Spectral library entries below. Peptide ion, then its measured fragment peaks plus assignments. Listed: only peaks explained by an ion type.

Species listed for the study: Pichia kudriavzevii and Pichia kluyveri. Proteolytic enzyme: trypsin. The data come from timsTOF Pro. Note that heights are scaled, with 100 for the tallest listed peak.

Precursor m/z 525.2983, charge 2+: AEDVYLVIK
260.196 5 y2
263.138 2 internal-VY
277.152 3 internal-YL
316.113 17 b3
326.133 2 internal-EDV-H2O
344.147 2 internal-EDV
359.264 11 y3
376.222 13 internal-VYL
378.164 21 internal-DVY
387.185 3 a4
415.180 2 b4
472.348 18 y4
475.292 4 internal-VYLV
489.305 2 internal-YLVI
491.250 29 internal-DVYL
516.292 1 precursor-H2O^2
550.247 3 a5
578.246 4 b5
635.412 59 y5
691.329 4 b6
734.479 31 y6
772.388 1 b7-H2O
790.395 1 b7
831.498 3 y7-H2O
849.508 100 y7
960.538 7 y8-H2O
978.550 16 y8
Confidence: high